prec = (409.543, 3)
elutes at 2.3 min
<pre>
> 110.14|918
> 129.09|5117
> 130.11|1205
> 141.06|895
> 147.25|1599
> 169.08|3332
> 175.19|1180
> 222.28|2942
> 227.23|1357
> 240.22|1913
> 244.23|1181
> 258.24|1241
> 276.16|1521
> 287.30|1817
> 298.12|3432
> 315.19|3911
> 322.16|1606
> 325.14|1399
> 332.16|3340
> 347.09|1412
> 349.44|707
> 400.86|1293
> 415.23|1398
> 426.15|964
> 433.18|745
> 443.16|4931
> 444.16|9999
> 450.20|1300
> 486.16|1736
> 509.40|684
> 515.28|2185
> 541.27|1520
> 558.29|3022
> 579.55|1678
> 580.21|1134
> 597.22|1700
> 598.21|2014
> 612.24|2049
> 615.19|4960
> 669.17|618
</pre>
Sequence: RSAQDGPAPAEK (99%)
Modified residues: none
Calculated monoisotopic mass: 1225.6051 Da
Matched intensity: 59%
Cleavages seen: 10 of 11
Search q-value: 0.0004
Measured neutral mass: 1225.607 Da
Annotated peaks: 444.16 (y_4), 129.09 (a_1 or y_1-H2O), 615.19 (b_6), 443.16 (b_4), 315.19 (b_3), 558.29 (b_5), 222.28 (b_4²⁺), 515.28 (y_5), 612.24 (y_6), 597.22 (b_6-H2O), 147.25 (y_1), 276.16 (y_2), 347.09 (y_3), 415.23 (a_4), 258.24 (y_5²⁺ or y_2-H2O), 244.23 (b_2), 426.15 (b_4-NH3 or y_4-H2O), 669.17 (y_7)

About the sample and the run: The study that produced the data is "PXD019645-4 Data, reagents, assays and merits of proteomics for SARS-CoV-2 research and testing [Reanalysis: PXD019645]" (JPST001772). The peptides result from digestion with trypsin. Acquisition was done on Orbitrap Fusion Lumos. Fragments were measured at unit resolution, so match them within 0.5 m/z.